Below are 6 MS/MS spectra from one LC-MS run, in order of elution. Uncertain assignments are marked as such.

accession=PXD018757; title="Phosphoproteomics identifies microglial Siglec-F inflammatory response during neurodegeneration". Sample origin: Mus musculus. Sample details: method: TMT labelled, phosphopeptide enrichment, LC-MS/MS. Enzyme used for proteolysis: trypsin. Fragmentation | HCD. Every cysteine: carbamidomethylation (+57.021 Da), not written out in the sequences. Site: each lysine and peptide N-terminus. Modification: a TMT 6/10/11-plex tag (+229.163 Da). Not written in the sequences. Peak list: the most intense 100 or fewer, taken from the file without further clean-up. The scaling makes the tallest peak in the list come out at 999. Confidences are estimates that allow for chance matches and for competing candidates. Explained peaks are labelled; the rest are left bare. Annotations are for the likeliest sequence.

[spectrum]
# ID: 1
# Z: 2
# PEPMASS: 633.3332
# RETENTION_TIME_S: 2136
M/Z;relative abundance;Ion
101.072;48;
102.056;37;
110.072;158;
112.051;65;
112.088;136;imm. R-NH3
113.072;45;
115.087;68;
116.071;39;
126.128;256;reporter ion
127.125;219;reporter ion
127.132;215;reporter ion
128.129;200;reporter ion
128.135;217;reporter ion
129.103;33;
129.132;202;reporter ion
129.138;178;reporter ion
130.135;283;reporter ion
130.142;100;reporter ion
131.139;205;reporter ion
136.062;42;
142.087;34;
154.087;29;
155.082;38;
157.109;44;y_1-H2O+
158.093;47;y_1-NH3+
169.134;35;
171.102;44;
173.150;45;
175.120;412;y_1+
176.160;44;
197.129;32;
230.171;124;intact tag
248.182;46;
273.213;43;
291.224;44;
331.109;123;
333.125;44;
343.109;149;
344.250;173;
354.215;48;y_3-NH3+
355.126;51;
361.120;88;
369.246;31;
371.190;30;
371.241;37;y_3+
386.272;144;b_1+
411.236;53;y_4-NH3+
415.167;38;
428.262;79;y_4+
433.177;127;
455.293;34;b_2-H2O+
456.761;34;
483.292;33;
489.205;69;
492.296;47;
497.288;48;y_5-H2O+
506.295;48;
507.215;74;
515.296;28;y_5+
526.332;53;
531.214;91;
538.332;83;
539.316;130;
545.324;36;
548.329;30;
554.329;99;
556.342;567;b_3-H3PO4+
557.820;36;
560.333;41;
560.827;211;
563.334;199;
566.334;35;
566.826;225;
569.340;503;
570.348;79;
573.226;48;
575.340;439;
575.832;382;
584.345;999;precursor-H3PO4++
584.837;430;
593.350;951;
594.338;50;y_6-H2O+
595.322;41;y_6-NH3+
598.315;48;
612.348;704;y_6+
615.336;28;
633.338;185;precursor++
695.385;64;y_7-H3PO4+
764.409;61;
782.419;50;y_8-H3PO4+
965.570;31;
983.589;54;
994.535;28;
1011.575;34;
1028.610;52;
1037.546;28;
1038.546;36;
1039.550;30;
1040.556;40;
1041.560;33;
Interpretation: RST(+79.97)PSGPVR
Match probability: 0.99
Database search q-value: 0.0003

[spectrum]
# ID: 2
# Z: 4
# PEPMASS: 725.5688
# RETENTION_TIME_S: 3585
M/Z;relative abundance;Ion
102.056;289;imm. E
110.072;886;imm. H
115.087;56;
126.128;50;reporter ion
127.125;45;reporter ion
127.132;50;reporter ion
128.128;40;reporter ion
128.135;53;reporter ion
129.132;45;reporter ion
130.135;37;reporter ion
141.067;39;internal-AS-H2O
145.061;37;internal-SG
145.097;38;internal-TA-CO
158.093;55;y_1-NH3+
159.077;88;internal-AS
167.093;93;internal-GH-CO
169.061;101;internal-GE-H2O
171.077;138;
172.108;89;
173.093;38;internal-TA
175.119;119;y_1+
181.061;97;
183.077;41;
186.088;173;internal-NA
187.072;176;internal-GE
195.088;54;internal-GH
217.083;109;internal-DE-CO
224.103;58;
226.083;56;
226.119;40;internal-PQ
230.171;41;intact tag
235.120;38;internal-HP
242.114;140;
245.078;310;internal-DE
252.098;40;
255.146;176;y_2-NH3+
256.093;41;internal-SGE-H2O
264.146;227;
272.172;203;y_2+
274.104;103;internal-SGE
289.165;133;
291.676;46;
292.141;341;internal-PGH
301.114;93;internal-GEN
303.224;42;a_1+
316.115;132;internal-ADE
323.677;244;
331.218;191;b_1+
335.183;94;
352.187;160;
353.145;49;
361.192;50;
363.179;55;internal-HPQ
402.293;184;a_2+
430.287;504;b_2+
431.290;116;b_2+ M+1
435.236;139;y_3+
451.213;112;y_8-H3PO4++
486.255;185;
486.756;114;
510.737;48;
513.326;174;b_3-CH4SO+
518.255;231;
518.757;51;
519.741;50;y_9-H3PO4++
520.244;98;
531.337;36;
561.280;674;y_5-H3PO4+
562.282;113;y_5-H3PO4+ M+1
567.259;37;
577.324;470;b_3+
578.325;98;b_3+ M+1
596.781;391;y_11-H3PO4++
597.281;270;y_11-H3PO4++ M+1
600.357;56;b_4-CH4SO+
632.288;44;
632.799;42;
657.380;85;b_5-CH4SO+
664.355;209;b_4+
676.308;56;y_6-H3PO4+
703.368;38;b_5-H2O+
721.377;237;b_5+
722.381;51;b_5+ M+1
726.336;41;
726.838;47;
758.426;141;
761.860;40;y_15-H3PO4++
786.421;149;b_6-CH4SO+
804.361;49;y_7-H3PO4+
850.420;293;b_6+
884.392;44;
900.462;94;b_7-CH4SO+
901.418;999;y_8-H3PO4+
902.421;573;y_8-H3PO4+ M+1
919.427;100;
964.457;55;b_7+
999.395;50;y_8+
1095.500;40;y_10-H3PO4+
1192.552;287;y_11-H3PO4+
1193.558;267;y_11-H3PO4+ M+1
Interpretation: TVM(+15.99)SGENADEASTAPGHPQDGS(+79.97)YPR
Match probability: 0.99

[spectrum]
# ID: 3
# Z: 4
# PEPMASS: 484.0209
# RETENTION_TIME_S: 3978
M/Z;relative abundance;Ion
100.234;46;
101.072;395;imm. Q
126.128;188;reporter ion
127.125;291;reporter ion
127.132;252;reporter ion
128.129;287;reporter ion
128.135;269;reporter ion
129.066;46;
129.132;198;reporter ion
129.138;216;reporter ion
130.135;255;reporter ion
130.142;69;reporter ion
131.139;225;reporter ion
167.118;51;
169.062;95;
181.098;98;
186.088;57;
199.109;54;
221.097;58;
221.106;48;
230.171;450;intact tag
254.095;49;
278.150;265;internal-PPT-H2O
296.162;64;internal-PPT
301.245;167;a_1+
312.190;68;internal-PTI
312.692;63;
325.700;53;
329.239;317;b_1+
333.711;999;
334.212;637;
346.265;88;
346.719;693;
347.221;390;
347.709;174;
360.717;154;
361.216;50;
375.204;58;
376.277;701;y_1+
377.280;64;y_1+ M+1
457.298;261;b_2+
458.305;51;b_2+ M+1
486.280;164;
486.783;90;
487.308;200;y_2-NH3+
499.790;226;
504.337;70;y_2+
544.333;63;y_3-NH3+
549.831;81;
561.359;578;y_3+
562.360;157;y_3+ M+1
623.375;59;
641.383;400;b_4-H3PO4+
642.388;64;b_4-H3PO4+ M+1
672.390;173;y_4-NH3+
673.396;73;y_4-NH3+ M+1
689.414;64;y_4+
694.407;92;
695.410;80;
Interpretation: VQTT(+79.97)PPPTIQGQK
Match probability: 0.65
Also possible: VQT(+79.97)TPPPTIQGQK (0.30)
Positional isomers that this scan does not fully resolve.

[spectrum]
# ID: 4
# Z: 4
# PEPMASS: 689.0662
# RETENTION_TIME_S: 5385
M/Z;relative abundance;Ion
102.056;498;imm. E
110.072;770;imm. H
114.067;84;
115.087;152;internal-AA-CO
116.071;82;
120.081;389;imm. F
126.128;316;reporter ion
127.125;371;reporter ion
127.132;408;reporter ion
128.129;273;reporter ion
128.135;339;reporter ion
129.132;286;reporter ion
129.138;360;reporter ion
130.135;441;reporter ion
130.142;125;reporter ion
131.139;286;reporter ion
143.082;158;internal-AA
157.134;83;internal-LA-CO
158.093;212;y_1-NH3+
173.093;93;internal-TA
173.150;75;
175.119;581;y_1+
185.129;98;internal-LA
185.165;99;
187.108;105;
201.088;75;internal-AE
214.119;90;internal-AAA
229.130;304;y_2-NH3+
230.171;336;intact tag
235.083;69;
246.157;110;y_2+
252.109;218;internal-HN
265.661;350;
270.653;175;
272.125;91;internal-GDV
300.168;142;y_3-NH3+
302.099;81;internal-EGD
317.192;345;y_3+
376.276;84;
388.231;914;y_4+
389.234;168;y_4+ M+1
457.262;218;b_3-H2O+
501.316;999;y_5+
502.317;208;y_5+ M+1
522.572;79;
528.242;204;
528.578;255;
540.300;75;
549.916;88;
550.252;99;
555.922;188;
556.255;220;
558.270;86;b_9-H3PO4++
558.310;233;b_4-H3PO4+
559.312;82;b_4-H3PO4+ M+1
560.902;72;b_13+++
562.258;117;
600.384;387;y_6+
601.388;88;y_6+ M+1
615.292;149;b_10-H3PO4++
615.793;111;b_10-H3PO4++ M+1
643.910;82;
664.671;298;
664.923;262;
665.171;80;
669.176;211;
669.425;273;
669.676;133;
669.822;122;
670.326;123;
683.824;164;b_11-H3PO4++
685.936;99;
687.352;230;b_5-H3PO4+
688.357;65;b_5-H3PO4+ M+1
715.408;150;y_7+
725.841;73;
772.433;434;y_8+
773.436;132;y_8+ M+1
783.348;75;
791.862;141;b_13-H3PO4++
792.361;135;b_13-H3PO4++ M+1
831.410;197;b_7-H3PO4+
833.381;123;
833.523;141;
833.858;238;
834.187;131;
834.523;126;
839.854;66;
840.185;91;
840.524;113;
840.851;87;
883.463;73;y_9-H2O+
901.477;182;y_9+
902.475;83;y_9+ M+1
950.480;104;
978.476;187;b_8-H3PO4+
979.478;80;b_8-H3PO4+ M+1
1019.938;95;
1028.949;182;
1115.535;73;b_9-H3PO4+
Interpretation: SAST(+79.97)ESGFHNHTDTAEGDVLAAAR
Match probability: 0.35
Also possible: SASTES(+79.97)GFHNHTDTAEGDVLAAAR (0.25); SAS(+79.97)TESGFHNHTDTAEGDVLAAAR (0.20); S(+79.97)ASTESGFHNHTDTAEGDVLAAAR (0.20)
Positional isomers that this scan does not fully resolve.

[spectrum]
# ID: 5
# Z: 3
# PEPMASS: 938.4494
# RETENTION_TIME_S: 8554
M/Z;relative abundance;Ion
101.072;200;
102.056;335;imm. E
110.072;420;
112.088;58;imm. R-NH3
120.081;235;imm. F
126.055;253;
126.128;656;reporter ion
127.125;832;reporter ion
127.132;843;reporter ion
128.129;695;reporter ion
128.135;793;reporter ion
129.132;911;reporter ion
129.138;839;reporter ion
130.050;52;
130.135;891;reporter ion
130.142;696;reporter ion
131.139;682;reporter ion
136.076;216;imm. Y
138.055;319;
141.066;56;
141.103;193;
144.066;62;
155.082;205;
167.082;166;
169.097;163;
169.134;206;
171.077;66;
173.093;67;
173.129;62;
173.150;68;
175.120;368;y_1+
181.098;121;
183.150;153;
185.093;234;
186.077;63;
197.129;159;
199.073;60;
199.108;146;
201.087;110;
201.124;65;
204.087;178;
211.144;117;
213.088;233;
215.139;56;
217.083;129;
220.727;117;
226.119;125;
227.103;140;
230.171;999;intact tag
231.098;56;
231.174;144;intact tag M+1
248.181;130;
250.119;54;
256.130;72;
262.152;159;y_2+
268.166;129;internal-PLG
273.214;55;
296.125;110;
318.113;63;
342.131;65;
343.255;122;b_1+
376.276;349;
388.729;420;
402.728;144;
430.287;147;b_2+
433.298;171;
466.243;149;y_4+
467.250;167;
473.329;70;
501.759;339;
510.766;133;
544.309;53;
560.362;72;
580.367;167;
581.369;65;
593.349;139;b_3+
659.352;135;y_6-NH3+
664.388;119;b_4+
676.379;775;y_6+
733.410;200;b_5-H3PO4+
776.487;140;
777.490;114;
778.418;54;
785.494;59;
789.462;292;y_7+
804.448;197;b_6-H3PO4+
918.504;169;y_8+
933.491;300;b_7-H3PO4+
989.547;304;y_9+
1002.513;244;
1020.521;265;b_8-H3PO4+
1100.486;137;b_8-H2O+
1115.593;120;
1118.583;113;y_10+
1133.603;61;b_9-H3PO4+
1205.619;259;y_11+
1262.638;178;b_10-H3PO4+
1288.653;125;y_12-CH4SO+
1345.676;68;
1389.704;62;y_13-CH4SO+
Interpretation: LSYAS(+79.97)AESLETM(+15.99)SEAELPLGFSR
Match probability: 0.99
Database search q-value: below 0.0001

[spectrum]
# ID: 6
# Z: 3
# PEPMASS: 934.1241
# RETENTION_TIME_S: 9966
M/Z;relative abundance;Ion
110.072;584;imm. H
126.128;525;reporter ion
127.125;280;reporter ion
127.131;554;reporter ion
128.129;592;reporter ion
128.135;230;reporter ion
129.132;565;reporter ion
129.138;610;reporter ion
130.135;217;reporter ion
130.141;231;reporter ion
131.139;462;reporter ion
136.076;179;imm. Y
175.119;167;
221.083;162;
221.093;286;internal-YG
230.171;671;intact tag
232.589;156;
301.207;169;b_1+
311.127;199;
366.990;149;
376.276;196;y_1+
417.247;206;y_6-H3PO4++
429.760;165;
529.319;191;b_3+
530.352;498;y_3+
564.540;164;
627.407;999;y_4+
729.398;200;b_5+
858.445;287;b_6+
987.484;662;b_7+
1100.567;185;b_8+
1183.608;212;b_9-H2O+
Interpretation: AVEAEEELTVAYGYDHS(+79.97)PPGK
Match probability: 0.95